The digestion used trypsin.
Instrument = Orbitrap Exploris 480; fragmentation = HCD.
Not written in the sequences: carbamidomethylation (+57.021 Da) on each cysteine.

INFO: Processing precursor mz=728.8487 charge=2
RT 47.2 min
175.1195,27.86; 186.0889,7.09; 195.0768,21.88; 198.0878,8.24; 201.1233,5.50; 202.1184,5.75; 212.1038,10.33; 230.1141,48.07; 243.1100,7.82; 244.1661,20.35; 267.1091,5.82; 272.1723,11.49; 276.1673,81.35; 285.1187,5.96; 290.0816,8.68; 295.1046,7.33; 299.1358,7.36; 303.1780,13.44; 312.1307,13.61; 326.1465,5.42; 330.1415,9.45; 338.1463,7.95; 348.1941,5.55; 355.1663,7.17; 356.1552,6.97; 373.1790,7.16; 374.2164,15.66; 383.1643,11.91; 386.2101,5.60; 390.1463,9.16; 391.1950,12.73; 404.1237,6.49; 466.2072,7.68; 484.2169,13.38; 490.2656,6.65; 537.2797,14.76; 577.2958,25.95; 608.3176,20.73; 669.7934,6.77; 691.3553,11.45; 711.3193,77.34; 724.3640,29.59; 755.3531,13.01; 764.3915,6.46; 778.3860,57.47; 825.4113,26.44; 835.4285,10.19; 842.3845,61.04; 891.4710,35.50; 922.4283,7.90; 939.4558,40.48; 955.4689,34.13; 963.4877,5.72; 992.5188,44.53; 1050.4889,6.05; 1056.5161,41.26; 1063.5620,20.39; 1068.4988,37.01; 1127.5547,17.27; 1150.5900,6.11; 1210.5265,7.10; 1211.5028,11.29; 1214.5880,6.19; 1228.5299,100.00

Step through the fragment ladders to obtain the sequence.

Given a precursor m/z of 728.8487 and a charge of 2+, the neutral mass equals 1455.683 Da.

In the y series, reading runs from the C-terminus and begins at water plus a proton (19.018):
y1 175.1195: +156.1017 = R
y(n) 303.1780: +128.0585 = a gap consistent with Q, or A + G
y(n) 374.2164: +71.0384 = A
y(n) 537.2797: +163.0633 = Y
y(n) 608.3176: +71.0379 = A
y(n) 755.3531: +147.0355 = M(+15.99)
y(n) 842.3845: +87.0314 = S
y(n) 955.4689: +113.0844 = L/I
y(n) 1056.5161: +101.0472 = T
y(n) 1127.5547: +71.0386 = A
y(n) 1214.5880: +87.0333 = S
Remainder from the last y ion to MH+: 242.10 = a gap consistent with N + Q

b ions: N-terminus first, starting mass one proton (1.007):
b(n) 186.0889: +185.0816 = a gap consistent with A + N, or G + Q
b(n) 243.1100: +57.0211 = G
b(n) 330.1415: +87.0315 = S

What the steps support is <gap 185.0816>GSATLSM[Oxidation]AYA<gap 128.0585>R; they leave the rest open. L stands for leucine or isoleucine, which have the same mass.

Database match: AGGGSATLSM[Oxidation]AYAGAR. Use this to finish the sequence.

AGG accounts for the 185.0816 gap (calc. 185.080).
GA accounts for the 128.0585 gap (calc. 128.059).
Its calculated mass is 1455.678 Da, and the precursor gives 1455.683.

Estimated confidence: very strong
Peak annotations:
y8 842.3845
y8-CH4SO 778.3860
y10-CH4SO 992.5188
y10 1056.5161
y9-CH4SO 891.4710
y9 955.4689
y1 175.1195
y6 608.3176
y11-CH4SO 1063.5620
y11 1127.5547
y4 374.2164
y5 537.2797
b5-H2O 312.1307
y3 303.1780
b7-H2O 484.2169
y7 755.3531
b6-H2O 383.1643
y7-CH4SO 691.3553
b5 330.1415
b4 243.1100
b3 186.0889
y12 1214.5880
y12-CH4SO 1150.5900
Another precursor seems to contribute: TQCENTFSVDTR, charge 2, m/z 729.32; its peaks: b2 230.1141, y2 276.1673, b3 390.1463, y3 391.1950, y4 490.2656, y5 577.2958, y6 724.3640, y7 825.4113, y8 939.4558, y9 1068.4988, y10 1228.5299